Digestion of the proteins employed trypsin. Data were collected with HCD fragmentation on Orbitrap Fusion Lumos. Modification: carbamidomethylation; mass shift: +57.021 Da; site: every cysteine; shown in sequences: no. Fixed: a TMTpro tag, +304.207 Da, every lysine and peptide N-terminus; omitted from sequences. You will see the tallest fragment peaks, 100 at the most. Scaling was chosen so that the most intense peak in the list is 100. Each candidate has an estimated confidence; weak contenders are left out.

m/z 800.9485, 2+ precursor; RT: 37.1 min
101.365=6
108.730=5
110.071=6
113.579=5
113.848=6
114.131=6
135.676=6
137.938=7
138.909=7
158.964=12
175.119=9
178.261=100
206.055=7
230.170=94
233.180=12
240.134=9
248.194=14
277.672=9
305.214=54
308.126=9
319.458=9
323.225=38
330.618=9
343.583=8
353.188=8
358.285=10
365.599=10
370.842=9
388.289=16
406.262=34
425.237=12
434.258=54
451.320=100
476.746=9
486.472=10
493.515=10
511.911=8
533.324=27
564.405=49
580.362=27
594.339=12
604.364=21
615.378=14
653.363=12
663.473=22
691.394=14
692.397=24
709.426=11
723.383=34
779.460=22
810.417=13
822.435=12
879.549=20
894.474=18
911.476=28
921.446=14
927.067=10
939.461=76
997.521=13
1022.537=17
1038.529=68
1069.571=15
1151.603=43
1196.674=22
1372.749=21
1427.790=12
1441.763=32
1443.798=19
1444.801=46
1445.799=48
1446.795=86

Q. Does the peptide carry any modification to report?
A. No, none to report.

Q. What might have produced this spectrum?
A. EVASMAQEK (99%)

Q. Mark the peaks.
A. y1 451.320, b1 434.258, whole tag 305.214, a1 406.262, b2 533.324, y2 580.362, y4 779.460, b3 604.364, b4 691.394, b5 822.435
Likely also present: TSTESEVLK, 2+, precursor 801.47. Ions: y2 564.405, b3 594.339, y3 663.473, b4 723.383, b5 810.417, y5 879.549, b6 939.461, b7 1038.529, y8 1196.674